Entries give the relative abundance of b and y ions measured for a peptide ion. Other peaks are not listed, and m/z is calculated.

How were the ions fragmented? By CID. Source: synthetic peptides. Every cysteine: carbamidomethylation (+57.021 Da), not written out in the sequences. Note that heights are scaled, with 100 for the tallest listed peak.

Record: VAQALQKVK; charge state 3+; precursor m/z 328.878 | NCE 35
147.113/1 y1; 171.113/8 b2; 299.171/3 b3; 308.213/2 y5++; 343.732/4 y6++
370.208/3 b4; 374.276/1 y3; 407.761/36 y7++; 443.279/100 y8++; 502.335/2 y4

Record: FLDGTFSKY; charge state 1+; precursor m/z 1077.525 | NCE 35
310.176/4 y2; 376.187/7 b3; 397.208/12 y3; 433.208/3 b4; 534.256/11 b5
544.277/28 y4; 645.324/20 y5; 681.324/21 b6; 702.346/100 y6; 768.356/23 b7
817.373/43 y7; 896.451/65 b8; 930.457/6 y8

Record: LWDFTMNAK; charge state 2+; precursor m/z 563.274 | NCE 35
300.171/29 b2; 332.193/4 y3; 415.198/11 b3; 463.233/6 y4; 506.731/6 y8++
663.314/3 b5; 711.349/17 y6; 794.354/2 b6; 826.376/100 y7; 1012.456/5 y8

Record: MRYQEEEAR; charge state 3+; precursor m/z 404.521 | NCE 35
175.119/17 y1; 246.156/39 y2; 252.624/12 y4++; 288.149/25 b2; 290.139/34 b4++
317.146/5 y5++; 354.660/77 b5++; 375.199/100 y3; 381.175/6 y6++; 419.182/59 b6++
451.212/8 b3; 462.707/23 y7++; 483.703/25 b7++; 504.241/80 y4; 519.221/5 b8++
540.757/69 y8++; 579.271/27 b4; 633.284/34 y5; 708.313/16 b5; 837.356/3 b6